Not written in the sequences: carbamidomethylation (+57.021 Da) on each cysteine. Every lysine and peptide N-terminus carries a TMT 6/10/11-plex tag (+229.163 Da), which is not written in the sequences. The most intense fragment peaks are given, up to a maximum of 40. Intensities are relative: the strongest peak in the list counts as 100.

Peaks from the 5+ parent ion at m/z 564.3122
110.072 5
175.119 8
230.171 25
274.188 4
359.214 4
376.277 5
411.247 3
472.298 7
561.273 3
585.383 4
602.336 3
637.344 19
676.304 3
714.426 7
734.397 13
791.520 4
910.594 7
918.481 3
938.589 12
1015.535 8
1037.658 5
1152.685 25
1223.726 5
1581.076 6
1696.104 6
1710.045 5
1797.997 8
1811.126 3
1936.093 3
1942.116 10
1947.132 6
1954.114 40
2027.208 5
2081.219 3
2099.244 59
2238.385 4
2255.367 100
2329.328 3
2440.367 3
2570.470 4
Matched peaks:
175.119,y1
274.188,y2
411.247,y3
637.344,y5
734.397,y6
791.520,b3
938.589,b4
1037.658,b5
1152.685,b6
1223.726,b7
1936.093,b11-NH3
910.594,a4
602.336,internal KED
110.072,imm(H)
230.171,tag ion
Peptide call: KFGFVDAQKEDMPPEHVR 0.99
Precursor error: -0.2 ppm
Backbone bonds with an ion: 10 of 17
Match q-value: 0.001
Protein match: Pre-mRNA-processing-splicing factor 8 (PRPF8, Q6P2Q9)
Measured neutral mass: 2816.525 Da

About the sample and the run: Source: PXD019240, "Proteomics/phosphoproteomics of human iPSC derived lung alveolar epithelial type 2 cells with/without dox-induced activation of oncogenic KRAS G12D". In terms of species, the sample is from Homo sapiens. Recorded for this sample: strain: iPSC line with NKX2-1 GFP and SFTPC tdTomato reporters; material: iPSC-derived alveolar epithelial type 2 cells; genotype: doxycycline-inducible KRAS G12D in AAVS1; extract: whole proteome; tmt mix: doxycycline vs vehicle. Digested with trypsin. Spectrometer: Q Exactive HF-X. The peak lists were processed by MaxQuant, which moves fragments of known charge to their 1+ m/z.